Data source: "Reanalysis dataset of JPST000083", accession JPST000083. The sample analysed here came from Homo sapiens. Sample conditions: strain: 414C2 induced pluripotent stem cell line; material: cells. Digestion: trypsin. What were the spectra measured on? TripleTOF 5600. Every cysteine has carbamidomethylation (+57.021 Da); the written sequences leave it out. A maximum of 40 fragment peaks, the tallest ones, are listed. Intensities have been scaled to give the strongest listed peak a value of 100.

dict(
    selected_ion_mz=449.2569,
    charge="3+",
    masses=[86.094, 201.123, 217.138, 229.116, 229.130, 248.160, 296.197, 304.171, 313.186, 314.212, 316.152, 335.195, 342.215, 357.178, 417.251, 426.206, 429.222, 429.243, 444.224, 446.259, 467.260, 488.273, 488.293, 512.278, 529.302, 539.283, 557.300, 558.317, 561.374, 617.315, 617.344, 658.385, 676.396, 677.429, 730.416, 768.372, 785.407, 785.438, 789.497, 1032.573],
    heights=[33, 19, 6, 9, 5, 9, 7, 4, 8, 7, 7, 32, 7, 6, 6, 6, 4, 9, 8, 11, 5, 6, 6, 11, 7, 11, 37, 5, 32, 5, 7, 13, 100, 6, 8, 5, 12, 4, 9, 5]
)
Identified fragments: y2 = 248.160, y3 = 335.195, y5 = 561.374, y6 = 676.396, y9 = 1032.573, b2 = 201.123, b3 = 314.212, b4 = 429.243, b5 = 557.300, b7 = 785.407, y6-18 = 658.385, b3-18 = 296.197, b5-18 = 539.283, b7-17 = 768.372, a5 = 529.302, SLD internal = 316.152, LDQ internal = 357.178, Imm-L/I = 86.094
Best hit: ISLDQIDLLSTK
Est. probability: 0.99
PTMs: none | Calculated monoisotopic mass: 1344.7500 Da | Precursor mass error: -0.9 ppm | Matched intensity: 71% | Bond coverage: 8 of 11 | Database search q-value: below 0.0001 | Protein match: DNA primase large subunit (PRIM2, P49643) | Location: 271-282